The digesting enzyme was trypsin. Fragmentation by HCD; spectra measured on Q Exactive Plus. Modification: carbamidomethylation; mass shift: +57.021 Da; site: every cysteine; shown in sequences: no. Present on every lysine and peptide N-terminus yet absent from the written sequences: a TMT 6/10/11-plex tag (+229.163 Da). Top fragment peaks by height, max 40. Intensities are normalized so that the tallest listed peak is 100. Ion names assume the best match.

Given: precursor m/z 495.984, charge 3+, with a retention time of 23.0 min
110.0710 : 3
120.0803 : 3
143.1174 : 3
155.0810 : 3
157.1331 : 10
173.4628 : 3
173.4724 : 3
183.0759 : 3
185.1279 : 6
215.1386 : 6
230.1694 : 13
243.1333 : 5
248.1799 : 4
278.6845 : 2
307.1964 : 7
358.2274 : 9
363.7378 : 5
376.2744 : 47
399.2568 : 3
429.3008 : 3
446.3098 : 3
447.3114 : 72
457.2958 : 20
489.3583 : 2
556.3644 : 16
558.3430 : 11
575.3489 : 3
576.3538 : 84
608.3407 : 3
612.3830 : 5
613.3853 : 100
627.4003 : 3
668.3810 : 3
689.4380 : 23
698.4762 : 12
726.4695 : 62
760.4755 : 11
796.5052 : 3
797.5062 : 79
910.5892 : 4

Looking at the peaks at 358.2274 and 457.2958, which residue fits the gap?
The spacing of 99.0684 matches valine (V), whose residue mass is 99.0684.

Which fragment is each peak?
y1 +K (376.2744), y2 +A (447.3114), y3 +E (576.3538), y4 +I (689.4380), y5 +A (760.4755), b1 +Q (358.2274), b2 +V (457.2958), b3 +V (556.3644), b4 +G (613.3853), b5 +I (726.4695), b6 +A (797.5062), b7 +I (910.5892), y3-H2O (558.3430), a2 (429.3008), a5 (698.4762), int IA-CO (157.1331), int IA (185.1279), int IE-CO (215.1386), int IE (243.1333), tag ion (230.1694)

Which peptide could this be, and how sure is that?
QVVGIAIEAK
Estimated confidence: near certain, 99%
Competing matches: n/a

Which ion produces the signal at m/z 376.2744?
m/z 376.2744 is labelled y1, which refers to the last residue (K), charge 1+.